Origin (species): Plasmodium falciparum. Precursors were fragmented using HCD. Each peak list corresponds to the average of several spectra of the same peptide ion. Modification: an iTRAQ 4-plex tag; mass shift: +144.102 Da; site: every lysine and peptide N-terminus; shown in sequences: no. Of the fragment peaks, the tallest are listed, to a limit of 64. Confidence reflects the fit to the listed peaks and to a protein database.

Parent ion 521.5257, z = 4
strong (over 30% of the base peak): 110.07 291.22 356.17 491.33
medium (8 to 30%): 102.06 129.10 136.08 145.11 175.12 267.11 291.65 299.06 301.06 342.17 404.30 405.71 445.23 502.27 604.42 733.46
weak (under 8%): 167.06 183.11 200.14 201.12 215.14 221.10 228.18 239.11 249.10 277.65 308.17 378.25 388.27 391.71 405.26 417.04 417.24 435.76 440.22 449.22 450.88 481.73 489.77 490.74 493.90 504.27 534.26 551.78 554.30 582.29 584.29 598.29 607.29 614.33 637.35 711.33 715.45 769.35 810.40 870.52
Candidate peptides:
1. YHHEVSTSQHEISLK [very strong]
Theoretical neutral mass: 2082.0738 Da; Backbone bonds with an ion: 12 of 14; Residues whose order the peaks leave open: T7-Q9
What each peak is:
mz,ion
291.22,y1
404.30,y2
491.33,y3
604.42,y4
733.46,y5
870.52,y6
435.76,y6++
637.35,y10++
308.17,b1
445.23,b2
582.29,b3
291.65,b3++
711.33,b4
356.17,b4++
810.40,b5
405.71,b5++
449.22,b6++
607.29,b9++
450.88,b10+++
493.90,b11+++
715.45,y5-H2O
440.22,b6-H2O++
490.74,b7-H2O++
534.26,b8-H2O++
417.24,a2
554.30,a3
183.11,IS-H2O internal
201.12,IS internal
239.11,HE-CO internal
249.10,HE-H2O internal
267.11,HE internal
102.06,imm(E)
110.07,imm(H)
136.08,imm(Y)
145.11,intact tag